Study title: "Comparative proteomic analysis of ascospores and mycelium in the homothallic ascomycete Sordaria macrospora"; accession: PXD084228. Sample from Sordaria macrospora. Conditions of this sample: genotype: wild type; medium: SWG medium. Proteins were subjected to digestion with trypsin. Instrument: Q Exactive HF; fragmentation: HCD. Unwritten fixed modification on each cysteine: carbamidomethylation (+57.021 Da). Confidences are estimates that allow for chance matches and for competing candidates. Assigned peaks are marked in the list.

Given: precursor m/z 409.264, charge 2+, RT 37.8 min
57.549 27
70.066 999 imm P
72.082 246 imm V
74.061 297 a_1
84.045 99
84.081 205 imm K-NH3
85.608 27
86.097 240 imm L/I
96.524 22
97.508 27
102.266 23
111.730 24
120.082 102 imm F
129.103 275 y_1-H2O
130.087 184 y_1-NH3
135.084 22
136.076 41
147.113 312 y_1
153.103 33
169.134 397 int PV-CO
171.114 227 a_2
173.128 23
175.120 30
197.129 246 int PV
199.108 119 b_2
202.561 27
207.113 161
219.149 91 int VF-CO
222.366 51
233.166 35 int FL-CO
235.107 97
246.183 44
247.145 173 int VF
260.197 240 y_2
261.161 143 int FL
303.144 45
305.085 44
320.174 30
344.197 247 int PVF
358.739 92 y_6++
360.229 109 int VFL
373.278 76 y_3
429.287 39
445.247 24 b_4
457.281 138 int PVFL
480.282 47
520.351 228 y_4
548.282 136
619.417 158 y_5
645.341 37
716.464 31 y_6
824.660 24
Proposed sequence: TPVFLLK - almost certain
PTMs: none | Chemical formula: C41H68N8O9 | Theoretical neutral mass: 816.5109 Da | Bonds covered: 6 of 6 | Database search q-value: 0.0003 | Source protein: Tetrapyrrole biosynthesis uroporphyrinogen III synthase domain-containing protein (SMACR_03490, A0A8S8ZJ85) | Protein positions: 5-11 | Stretches of unproven order: none